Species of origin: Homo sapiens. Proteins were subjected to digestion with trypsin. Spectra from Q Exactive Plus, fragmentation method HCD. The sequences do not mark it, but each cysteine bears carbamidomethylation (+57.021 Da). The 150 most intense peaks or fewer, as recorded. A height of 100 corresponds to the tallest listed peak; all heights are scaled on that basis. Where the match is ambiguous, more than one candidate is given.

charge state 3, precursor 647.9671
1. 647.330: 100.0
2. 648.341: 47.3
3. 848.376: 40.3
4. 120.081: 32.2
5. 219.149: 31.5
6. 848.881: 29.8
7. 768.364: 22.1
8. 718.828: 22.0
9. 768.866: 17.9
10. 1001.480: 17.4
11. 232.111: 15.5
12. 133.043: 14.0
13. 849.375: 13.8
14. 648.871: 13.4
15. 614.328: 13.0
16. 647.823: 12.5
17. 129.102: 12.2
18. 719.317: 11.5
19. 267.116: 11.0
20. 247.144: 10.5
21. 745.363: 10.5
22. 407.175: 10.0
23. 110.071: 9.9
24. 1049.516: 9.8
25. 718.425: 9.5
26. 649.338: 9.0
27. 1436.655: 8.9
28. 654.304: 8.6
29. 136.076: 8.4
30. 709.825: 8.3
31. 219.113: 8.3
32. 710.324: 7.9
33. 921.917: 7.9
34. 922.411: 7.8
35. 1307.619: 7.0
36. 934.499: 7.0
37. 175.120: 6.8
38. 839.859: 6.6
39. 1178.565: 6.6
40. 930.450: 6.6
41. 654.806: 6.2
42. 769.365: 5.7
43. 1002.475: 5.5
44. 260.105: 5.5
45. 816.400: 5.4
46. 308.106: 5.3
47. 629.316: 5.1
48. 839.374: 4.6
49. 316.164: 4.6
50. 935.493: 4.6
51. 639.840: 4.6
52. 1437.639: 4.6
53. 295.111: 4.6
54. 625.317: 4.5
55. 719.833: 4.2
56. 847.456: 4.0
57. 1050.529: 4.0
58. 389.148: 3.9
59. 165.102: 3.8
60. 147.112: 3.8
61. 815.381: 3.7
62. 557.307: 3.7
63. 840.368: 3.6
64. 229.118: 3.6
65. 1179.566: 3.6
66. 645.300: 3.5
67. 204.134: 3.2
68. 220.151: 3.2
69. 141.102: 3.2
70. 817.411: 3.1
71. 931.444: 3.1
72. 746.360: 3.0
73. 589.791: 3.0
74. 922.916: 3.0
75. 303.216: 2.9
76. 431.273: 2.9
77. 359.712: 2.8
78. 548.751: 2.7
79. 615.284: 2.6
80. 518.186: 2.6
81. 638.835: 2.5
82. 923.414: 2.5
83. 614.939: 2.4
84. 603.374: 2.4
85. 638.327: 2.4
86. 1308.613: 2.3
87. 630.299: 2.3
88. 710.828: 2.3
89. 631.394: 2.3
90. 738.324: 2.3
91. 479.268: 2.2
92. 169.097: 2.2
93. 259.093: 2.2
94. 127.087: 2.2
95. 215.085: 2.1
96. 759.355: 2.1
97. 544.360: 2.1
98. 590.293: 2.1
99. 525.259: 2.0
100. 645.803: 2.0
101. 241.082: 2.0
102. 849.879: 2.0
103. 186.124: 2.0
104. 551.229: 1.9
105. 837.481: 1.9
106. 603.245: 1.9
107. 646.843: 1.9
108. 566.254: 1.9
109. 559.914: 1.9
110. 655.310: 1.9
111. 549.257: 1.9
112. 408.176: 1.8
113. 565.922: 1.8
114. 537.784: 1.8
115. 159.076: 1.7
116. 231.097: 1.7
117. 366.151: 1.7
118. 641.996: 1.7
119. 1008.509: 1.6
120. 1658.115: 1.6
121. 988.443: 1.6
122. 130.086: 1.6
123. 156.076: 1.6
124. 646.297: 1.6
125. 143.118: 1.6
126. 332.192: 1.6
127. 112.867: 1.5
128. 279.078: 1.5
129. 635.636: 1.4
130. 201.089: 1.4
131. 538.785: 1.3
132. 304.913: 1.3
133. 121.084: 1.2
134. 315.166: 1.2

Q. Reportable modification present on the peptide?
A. No, nothing to report.

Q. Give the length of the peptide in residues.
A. Number of residues: 16.

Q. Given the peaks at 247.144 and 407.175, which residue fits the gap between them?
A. Subtraction gives 160.031, which matches the residue mass of cysteine (C) with carbamidomethylation (160.031).

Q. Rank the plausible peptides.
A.
  VFCVEEEDSESSLQKR (99%)

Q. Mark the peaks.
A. 120.08: F immonium, 121.08: F immonium isotope, 133.04: C(cam) immonium, 175.12: y1, 219.15: a2, 220.15: a2 isotope, 229.12: internal-VE, 231.10: internal-EE-28, 232.11: internal-CV-28, 241.08: internal-EE-18, 247.14: b2, 259.09: internal-EE, 260.11: internal-CV, 303.22: y2, 308.11: internal-FC, 359.71: y6^2+, 389.15: internal-CVE, 407.18: b3, 408.18: b3 isotope, 431.27: y3, 525.26: y9^2+, 544.36: y4, 565.92: y14^3+, 566.25: y14^3+ isotope, 589.79: y10^2+, 590.29: y10^2+ isotope, 631.39: y5, 645.30: y11-18^2+, 645.80: y11-18^2+ isotope, 654.30: y11^2+, 654.81: y11^2+ isotope, 655.31: y11^2+ 2nd isotope, 709.83: y12-18^2+, 710.32: y12-18^2+ isotope, 710.83: y12-18^2+ 2nd isotope, 718.43: y6, 718.83: y12^2+, 759.36: y13-18^2+, 768.36: y13^2+, 768.87: y13^2+ isotope, 769.37: y13^2+ 2nd isotope, 839.37: y14-18^2+, 839.86: y14-17^2+, 840.37: y14-17^2+ isotope, 847.46: y7, 848.38: y14^2+, 848.88: y14^2+ isotope, 849.38: y14^2+ 2nd isotope, 849.88: y14^2+ 3rd isotope, 921.92: y15^2+, 922.41: y15^2+ isotope, 922.92: y15^2+ 2nd isotope, 923.41: y15^2+ 3rd isotope, 934.50: y8, 1049.52: y9, 1050.53: y9 isotope, 1178.57: y10, 1179.57: y10 isotope, 1307.62: y11, 1308.61: y11 isotope, 1436.66: y12